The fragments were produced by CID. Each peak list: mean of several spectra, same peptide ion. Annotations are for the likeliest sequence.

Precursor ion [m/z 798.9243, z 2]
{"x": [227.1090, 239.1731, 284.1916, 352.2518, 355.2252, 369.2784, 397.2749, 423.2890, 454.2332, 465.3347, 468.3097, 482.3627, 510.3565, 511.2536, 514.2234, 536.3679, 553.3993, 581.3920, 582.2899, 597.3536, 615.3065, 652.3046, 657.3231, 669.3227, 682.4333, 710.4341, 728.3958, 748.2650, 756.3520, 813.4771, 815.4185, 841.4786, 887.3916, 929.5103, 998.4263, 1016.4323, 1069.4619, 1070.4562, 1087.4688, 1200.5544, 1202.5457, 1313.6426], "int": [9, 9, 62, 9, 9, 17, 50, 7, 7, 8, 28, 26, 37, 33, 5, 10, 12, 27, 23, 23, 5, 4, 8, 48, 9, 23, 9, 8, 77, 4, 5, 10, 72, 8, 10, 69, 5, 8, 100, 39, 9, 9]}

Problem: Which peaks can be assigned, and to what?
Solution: 227.1090 y2, 284.1916 b3, 369.2784 a4, 397.2749 b4, 454.2332 y4, 482.3627 a5, 510.3565 b5, 511.2536 y5, 553.3993 a6, 581.3920 b6, 582.2899 y6, 657.3231 y13++, 669.3227 y7, 682.4333 a7, 710.4341 b7, 756.3520 y8, 813.4771 a8, 841.4786 b8, 887.3916 y9, 998.4263 y10-H2O, 1016.4323 y10, 1069.4619 y11-H2O, 1087.4688 y11, 1200.5544 y12, 1313.6426 y13

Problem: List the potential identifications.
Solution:
1) GLLLLAEMSSAGNLAH [99%]

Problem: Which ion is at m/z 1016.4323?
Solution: m/z 1016.4323 is labelled y10, which refers to the last 10 residues (EMSSAGNLAH), charge 1+.

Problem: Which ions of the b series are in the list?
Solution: b3, b4, b5, b6, b7 and b8.